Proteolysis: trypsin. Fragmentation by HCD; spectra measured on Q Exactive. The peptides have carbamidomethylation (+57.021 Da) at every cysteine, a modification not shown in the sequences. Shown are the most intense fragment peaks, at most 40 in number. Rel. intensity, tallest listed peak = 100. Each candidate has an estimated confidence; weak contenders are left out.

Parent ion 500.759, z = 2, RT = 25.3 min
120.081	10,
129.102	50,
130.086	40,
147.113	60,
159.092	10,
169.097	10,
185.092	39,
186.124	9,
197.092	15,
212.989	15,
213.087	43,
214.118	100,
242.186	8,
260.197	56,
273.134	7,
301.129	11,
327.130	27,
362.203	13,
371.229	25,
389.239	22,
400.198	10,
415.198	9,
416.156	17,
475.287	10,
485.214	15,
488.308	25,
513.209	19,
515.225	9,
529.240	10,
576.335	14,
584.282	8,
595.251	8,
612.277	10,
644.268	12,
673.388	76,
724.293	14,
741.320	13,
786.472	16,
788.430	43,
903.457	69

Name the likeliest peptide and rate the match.
PDNWVEIK (prob. 0.99)

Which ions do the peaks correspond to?
ion	m/z
y1-H2O	129.10
y1-NH3	130.09
y1	147.11
immonium W	159.09
a2	185.09
b2	213.09
y2-H2O	242.19
y2	260.20
internal NW-CO	273.13
internal NW	301.13
b3	327.13
y3-H2O	371.23
y3	389.24
internal NWV	400.20
internal WVE	415.20
internal DNW	416.16
a4	485.21
y4	488.31
b4	513.21
internal DNWV	515.23
internal NWVE	529.24
a5	584.28
b5-NH3	595.25
b5	612.28
b6-NH3	724.29
b6	741.32
y6	788.43
y7	903.46

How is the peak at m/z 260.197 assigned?
The peak at m/z 260.197 is the ion y2, which here means the last 2 residues (IK), charge 1+.

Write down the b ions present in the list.
b2, b3, b4, b5 and b6.

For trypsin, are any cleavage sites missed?
The peptide contains none.

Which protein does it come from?
ABC transporter ATP-binding protein (JBJ86_11145, A0AAN5T257), residues 2 to 9; number of other genes with the same peptide: 3.